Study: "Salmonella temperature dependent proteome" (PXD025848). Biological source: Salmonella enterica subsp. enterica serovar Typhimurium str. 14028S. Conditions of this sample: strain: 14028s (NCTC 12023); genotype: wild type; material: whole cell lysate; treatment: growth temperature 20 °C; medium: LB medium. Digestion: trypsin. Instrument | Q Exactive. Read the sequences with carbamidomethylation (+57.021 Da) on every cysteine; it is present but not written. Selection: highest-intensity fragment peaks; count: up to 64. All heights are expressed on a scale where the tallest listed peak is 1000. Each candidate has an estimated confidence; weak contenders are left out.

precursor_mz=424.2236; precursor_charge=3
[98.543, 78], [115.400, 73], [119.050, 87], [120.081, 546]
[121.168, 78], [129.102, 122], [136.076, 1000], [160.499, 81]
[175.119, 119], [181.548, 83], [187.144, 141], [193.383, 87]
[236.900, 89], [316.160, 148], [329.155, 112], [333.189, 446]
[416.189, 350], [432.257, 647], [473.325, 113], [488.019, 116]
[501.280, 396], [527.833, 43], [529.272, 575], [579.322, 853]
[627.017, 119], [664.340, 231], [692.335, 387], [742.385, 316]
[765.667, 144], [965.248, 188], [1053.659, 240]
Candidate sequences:
#1 RGDSIYFVTGR - near certain, 99%
Mods: none; Molecular formula: C56H87N17O17; Explained intensity: 77%; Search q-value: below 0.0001; Precursor neutral mass: 1269.649 Da
Peak labels: Imm-F (120.081), Imm-Y (136.076), y1+ (175.119), y3-NH3+ (316.160), b3+ (329.155), y3+ (333.189), b4+ (416.189), y4+ (432.257), a5+ (501.280), b5+ (529.272), y5+ (579.322), a6+ (664.340), b6+ (692.335), y6+ (742.385)